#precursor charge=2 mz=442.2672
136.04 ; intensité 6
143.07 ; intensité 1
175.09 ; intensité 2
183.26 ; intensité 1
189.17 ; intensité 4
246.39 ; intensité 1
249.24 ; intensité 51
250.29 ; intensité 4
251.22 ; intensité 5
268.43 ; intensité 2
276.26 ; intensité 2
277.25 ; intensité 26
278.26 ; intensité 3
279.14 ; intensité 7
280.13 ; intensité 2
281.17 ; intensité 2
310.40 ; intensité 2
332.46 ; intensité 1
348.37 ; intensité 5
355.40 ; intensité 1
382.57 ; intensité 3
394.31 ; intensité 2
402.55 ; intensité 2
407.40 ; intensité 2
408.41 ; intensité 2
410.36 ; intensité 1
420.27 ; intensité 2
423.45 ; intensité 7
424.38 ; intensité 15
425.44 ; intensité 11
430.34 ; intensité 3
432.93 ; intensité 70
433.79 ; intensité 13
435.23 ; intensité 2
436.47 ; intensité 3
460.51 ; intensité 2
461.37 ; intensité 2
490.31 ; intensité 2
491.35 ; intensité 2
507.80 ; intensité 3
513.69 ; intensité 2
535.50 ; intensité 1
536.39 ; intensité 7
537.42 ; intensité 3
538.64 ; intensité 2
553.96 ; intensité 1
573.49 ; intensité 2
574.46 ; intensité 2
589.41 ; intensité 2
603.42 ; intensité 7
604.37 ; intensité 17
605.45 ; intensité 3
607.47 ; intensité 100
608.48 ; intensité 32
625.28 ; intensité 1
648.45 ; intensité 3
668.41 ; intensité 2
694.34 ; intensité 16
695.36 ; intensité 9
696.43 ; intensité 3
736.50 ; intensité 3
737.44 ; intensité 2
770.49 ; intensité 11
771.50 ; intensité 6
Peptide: LYALIYK (98%)
Modified residues: none | Precursor error: -1.9 ppm | Intensity explained: 62% | Cleavages seen: 5 of 6 | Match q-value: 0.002 | Residues the ladder does not order: Y6-K7
Annotation: {"249.24": "a2", "277.25": "b2", "310.40": "y2", "348.37": "b3", "423.45": "y3", "432.93": "parent-H2O^2", "461.37": "b4", "536.39": "y4", "537.42": "y4+i", "589.41": "y5-H2O", "607.47": "y5", "608.48": "y5+i", "770.49": "y6", "771.50": "y6+i"}

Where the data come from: The study's record names Bathymodiolus thermophilus and Bathymodiolus azoricus. Conditions of this sample: material: gill tissue. Enzyme used for proteolysis: trypsin. Low-resolution MS/MS; allow 0.5 m/z on fragment masses.